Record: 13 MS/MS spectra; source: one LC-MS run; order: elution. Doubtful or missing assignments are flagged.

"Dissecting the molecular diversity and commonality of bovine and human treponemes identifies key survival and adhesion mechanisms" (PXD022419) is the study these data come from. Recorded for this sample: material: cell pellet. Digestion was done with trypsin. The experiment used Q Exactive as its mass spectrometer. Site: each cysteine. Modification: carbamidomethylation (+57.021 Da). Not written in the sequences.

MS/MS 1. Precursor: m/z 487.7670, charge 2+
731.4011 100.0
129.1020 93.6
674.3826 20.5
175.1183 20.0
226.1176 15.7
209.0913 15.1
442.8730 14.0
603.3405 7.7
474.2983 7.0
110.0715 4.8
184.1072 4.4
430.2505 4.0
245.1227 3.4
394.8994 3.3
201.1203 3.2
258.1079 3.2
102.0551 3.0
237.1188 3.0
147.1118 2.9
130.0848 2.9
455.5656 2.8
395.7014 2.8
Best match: DKGAEVLSR
Conf.: firm
Runners-up: none
Assignments: {"y7": 731.4011, "y6": 674.3826, "y1": 175.1183, "b2-H2O": 226.1176, "y5": 603.3405, "y4": 474.2983, "y8^2": 430.2505, "y2-NH3": 245.1227, "int(LS)": 201.1203, "int(GAE)": 258.1079, "immonium E": 102.0551}

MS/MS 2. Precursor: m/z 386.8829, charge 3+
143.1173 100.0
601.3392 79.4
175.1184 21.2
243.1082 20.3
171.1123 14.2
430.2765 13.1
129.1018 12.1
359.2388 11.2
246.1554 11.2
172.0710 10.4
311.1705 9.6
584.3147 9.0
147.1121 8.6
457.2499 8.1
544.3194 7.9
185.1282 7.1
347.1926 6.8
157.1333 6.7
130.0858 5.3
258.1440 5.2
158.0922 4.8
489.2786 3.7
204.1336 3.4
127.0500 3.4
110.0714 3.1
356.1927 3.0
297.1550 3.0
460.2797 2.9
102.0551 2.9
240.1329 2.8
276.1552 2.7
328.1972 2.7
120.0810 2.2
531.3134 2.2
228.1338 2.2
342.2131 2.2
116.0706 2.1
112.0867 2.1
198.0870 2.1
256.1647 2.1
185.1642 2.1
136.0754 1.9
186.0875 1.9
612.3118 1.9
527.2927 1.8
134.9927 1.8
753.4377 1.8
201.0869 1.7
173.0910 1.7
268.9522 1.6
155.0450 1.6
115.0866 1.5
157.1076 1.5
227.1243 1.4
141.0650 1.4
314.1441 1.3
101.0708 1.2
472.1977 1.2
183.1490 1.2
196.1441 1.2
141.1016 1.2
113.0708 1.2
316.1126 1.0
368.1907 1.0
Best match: AKEEGLALAEK
Conf.: good
Runners-up: none
Assignments: {"y1-H2O": 129.1018, "b3-H2O": 311.1705, "y1": 147.1121, "y3": 347.1926, "y1-NH3": 130.0858, "y2-H2O": 258.1440, "y4": 460.2797, "immonium E": 102.0551, "y2": 276.1552, "y5": 531.3134}
Probably mixed in: GIGNAIAR (2+, m/z 386.23): b2 171.1123, y1 175.1184, b3 228.1338, y2 246.1554, y3 359.2388, y4 430.2765, y5 544.3194, y6 601.3392

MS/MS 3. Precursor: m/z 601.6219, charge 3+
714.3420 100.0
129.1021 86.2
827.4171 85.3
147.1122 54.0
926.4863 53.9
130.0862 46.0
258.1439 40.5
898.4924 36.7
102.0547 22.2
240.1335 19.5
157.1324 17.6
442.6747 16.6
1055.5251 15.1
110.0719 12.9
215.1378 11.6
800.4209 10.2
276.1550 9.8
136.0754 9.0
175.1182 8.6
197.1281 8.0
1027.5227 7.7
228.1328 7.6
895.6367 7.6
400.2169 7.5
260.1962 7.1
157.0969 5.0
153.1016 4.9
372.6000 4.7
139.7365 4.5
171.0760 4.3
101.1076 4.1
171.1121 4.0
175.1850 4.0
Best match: none found

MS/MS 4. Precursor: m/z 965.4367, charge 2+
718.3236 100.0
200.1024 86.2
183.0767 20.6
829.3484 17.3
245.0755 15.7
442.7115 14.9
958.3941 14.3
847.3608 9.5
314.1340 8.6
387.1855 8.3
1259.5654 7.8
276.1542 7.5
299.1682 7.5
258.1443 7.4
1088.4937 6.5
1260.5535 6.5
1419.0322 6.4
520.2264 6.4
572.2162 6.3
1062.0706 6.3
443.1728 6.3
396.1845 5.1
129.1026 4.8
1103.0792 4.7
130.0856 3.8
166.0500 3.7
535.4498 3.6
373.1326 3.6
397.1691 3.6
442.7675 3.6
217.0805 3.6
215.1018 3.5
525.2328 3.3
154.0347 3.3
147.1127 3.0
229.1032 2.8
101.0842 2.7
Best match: no peptide assigned

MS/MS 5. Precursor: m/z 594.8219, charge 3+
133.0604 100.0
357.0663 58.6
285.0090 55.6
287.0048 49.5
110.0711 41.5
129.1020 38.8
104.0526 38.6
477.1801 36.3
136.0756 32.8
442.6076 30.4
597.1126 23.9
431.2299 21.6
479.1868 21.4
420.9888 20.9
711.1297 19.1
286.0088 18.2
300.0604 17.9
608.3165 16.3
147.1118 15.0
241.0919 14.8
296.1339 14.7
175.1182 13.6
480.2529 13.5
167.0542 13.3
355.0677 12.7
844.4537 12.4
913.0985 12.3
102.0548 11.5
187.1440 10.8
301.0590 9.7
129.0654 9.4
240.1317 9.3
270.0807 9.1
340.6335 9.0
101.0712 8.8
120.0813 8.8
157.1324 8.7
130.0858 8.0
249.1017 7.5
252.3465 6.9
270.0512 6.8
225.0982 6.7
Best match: no peptide assigned

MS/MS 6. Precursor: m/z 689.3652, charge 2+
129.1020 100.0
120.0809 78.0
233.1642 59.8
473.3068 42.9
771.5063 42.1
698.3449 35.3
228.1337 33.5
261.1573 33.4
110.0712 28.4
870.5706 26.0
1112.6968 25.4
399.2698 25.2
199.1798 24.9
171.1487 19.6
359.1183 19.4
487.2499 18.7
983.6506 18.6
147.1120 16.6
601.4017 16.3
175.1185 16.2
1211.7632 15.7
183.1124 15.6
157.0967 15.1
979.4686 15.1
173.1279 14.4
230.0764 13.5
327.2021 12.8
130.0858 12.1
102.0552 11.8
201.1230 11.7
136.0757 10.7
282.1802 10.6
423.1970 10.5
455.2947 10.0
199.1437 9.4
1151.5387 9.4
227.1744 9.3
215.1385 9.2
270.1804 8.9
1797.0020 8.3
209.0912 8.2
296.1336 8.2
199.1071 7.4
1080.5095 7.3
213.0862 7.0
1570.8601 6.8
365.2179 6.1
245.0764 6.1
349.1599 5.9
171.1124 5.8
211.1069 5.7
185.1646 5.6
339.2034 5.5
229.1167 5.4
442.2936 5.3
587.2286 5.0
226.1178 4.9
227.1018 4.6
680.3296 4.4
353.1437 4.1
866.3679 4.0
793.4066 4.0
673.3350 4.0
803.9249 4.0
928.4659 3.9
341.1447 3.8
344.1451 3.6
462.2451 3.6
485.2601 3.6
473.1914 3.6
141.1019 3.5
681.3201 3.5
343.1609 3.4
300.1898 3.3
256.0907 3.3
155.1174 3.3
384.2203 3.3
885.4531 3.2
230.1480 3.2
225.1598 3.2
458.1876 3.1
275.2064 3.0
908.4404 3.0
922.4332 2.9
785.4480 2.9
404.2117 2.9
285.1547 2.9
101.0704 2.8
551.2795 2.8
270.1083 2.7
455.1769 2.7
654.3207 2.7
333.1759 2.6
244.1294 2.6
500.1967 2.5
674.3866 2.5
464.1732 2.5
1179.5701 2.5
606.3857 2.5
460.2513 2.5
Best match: LIASAEIEFAGEK
Conf.: good
Runners-up: none
Assignments: {"y1-H2O": 129.1020, "immonium F": 120.0809, "a2": 199.1798, "y1": 147.1120, "y1-NH3": 130.0858, "immonium E": 102.0552, "y11": 1151.5387, "b2": 227.1744, "y10": 1080.5095, "y6": 680.3296, "y7": 793.4066, "y4": 404.2117, "y5": 551.2795, "y3": 333.1759}

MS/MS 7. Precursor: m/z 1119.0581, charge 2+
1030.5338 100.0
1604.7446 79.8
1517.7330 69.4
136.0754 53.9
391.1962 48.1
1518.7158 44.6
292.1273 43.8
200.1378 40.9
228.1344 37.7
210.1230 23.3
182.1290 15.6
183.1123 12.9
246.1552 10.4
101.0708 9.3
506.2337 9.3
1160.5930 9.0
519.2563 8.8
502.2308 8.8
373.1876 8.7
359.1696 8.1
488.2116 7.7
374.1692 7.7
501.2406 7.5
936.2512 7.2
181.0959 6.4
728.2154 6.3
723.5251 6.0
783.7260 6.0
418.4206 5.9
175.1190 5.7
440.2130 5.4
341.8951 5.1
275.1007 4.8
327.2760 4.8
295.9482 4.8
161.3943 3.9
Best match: not identified

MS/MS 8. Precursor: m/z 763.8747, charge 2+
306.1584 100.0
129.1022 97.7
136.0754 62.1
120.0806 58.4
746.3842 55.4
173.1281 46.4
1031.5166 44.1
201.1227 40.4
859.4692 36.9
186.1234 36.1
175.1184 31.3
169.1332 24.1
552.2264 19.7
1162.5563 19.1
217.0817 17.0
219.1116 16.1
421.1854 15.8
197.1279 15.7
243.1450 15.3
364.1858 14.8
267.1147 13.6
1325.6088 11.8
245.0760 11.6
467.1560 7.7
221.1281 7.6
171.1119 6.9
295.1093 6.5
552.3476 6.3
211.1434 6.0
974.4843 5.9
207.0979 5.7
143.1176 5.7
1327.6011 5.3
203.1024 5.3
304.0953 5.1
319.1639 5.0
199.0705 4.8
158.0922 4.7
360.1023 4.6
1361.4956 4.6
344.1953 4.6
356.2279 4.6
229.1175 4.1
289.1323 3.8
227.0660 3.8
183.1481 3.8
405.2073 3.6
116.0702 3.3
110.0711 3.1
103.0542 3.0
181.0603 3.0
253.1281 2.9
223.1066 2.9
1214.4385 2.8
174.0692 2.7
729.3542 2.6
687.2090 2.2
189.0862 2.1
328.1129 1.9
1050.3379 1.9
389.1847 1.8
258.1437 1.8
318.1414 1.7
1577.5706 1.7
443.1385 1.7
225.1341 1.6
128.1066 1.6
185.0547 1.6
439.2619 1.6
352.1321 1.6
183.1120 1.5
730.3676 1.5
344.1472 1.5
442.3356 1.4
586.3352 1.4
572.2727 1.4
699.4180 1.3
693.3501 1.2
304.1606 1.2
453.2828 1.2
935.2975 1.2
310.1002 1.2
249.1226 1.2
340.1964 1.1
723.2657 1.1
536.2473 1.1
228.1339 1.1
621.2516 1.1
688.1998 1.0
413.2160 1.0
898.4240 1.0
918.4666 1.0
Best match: SIYMGDIPLMTER picked at isotope +1
Conf.: good
Runners-up: none
Assignments: {"immonium Y": 136.0754, "y6": 746.3842, "a2": 173.1281, "y9": 1031.5166, "b2": 201.1227, "y7": 859.4692, "y1": 175.1184, "y10": 1162.5563, "b3": 364.1858, "y11": 1325.6088, "int(YMGD)": 467.1560, "int(MGD)": 304.0953, "y1-NH3": 158.0922, "y3": 405.2073, "y6-NH3": 729.3542, "int(YMG)": 352.1321, "b2-H2O": 183.1120, "int(PLMTE)": 572.2727, "y2": 304.1606, "y4": 536.2473}

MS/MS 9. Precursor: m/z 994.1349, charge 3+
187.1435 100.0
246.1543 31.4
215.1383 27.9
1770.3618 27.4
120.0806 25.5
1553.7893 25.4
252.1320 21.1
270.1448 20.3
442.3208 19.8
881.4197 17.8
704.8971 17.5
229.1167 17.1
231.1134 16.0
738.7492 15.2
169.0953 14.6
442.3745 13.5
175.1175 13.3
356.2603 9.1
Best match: not identified

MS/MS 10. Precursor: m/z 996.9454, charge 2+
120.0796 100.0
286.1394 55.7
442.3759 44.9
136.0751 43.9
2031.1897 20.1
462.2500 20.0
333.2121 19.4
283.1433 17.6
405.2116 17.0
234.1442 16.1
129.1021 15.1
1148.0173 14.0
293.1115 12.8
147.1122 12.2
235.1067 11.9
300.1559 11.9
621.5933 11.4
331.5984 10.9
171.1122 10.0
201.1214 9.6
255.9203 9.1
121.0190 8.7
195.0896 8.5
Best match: LGDFYEMFNDDAIEVSK
Conf.: good
Runners-up: none
Assignments: {"immonium F": 120.0796, "b3": 286.1394, "immonium Y": 136.0751, "y4": 462.2500, "y3": 333.2121, "y2": 234.1442, "y1-H2O": 129.1021, "int(YE)": 293.1115, "y1": 147.1122, "int(DAI)": 300.1559, "b2": 171.1122}

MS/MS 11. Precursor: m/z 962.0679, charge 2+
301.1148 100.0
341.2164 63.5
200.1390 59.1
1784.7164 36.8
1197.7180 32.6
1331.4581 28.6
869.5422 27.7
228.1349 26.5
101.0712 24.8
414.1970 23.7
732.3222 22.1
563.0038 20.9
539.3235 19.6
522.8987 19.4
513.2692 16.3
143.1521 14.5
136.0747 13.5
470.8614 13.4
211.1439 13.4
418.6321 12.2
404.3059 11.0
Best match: not identified
Some peaks fit a peptide that may have been co-isolated: DGQIVIVGTGLPLIGASLAK (2+, m/z 961.57): b3 301.1148, b4 414.1970, b5 513.2692, y9 869.5422, y13 1197.7180

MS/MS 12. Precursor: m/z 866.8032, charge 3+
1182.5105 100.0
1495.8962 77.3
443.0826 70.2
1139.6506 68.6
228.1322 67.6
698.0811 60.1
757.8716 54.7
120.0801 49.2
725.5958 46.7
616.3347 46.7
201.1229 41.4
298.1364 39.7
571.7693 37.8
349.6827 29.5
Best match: GVAVFFVTQNPADIPEAILGQLGNK
Conf.: tentative
Runners-up: none
Assignments: {"y11": 1139.6506, "b3": 228.1322, "immonium F": 120.0801, "y6": 616.3347}

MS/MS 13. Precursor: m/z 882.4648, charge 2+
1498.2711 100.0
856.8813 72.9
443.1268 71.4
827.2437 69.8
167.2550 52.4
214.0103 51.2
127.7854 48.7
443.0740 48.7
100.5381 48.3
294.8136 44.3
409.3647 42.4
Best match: none found